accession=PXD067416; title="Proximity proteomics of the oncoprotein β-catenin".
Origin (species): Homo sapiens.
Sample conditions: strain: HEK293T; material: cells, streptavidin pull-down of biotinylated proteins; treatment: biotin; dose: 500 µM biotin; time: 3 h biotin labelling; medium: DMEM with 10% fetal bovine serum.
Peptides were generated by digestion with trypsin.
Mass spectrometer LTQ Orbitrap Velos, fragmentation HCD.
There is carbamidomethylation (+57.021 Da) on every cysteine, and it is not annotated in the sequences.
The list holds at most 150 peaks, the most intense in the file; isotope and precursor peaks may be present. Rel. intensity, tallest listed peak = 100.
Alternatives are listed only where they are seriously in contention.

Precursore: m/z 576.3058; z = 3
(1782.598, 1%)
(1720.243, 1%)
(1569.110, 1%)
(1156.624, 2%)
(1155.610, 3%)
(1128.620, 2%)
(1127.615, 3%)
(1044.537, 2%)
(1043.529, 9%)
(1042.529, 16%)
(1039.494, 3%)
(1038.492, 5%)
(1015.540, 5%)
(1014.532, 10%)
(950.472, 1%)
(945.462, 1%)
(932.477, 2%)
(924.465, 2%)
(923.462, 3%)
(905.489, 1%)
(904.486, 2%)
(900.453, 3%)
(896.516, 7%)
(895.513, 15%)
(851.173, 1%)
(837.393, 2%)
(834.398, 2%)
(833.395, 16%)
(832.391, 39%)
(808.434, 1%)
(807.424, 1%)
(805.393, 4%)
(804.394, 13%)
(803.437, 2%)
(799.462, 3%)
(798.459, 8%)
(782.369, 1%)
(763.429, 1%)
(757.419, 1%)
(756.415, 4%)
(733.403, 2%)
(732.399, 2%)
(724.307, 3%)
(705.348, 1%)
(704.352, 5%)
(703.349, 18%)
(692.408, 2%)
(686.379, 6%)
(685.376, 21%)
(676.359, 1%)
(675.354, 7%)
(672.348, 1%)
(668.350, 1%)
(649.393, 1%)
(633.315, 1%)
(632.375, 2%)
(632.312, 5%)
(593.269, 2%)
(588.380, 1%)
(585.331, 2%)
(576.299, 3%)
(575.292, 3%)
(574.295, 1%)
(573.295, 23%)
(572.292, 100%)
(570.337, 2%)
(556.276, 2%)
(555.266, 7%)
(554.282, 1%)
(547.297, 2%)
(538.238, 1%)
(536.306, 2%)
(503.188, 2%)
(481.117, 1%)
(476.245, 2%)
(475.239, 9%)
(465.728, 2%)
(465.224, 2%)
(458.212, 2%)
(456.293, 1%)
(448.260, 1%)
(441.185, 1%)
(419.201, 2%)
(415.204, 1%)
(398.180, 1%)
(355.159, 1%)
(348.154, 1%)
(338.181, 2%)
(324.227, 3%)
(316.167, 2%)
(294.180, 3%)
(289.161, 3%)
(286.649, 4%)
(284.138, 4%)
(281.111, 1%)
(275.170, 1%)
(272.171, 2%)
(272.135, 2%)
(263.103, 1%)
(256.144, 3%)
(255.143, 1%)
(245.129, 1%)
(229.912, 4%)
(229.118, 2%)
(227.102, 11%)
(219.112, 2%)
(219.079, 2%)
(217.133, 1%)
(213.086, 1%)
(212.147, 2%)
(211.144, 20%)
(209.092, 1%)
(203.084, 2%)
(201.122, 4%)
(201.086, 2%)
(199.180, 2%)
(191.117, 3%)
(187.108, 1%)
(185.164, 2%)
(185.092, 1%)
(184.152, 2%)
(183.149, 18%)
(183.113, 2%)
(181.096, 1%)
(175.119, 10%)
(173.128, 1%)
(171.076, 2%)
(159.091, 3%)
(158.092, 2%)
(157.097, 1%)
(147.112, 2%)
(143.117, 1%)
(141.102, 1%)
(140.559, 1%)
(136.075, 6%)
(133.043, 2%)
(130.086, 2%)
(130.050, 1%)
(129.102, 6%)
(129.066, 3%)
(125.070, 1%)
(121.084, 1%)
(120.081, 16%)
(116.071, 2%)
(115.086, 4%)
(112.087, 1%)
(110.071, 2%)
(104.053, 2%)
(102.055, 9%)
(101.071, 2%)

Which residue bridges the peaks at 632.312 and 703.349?
The difference is 71.037, which corresponds to alanine (A), residue mass 71.037.

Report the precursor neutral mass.
1725.896 Da. Working: subtract the proton mass 1.00728 from the m/z, then multiply by 3.

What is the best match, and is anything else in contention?
1. FDRGVGAEPLLPWNR (99%)

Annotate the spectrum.
175.119: y1 +R | 289.161: y2 +N | 475.239: y3 +W | 572.292: y4 +P | 286.649: y4(2+) | 685.376: y5 +L | 798.459: y6 +L | 895.513: y7 +P | 448.260: y7(2+) | 263.103: b2 +FD | 419.201: b3 +R | 632.312: b6 +GVG | 703.349: b7 +A | 832.391: b8 +E | 465.224: b9(2+) +P | 1042.529: b10 +L | 1155.610: b11 +L | 158.092: y1-17 | 272.135: y2-17 | 554.282: y4-18 | 555.266: y4-17 | 668.350: y5-17 | 458.212: b4-18 | 675.354: a7 | 804.394: a8 | 1014.532: a10 | 1127.615: a11 | 576.299: prec(3+) | 101.071: internal GA-28 | 129.066: internal GA | 129.102: internal GV-28 | 157.097: internal GV | 183.149: internal PL-28 | 201.086: internal AE | 209.092: internal EP-18 | 211.144: internal PL | 227.102: internal EP | 256.144: internal PW-28 | 284.138: internal PW | 324.227: internal PLL | 355.159: internal GAEP | 398.180: internal PWN | 102.055: E immonium | 112.087: R-17 immonium | 120.081: F immonium | 159.091: W immonium | 121.084: F immonium M+1 | 184.152: internal PL-28 M+1 | 212.147: internal PL M+1 | 465.728: b9(2+) M+1 | 476.245: y3 M+1 | 573.295: y4 M+1 | 574.295: y4 M+2 | 633.315: b6 M+1 | 676.359: a7 M+1 | 686.379: y5 M+1 | 704.352: b7 M+1 | 799.462: y6 M+1 | 805.393: a8 M+1 | 833.395: b8 M+1 | 834.398: b8 M+2 | 896.516: y7 M+1 | 1015.540: a10 M+1 | 1043.529: b10 M+1 | 1044.537: b10 M+2 | 1128.620: a11 M+1

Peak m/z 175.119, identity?
The signal at m/z 175.119 corresponds to y1, namely the last residue (R), charge 1+.

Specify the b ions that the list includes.
b2, b3, b6, b7, b8, b9, b10 and b11.

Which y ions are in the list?
y1, y2, y3, y4, y5, y6 and y7.

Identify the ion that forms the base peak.
m/z: 572.292 | Ion: y4 | Description: the last 4 residues (PWNR), charge 1+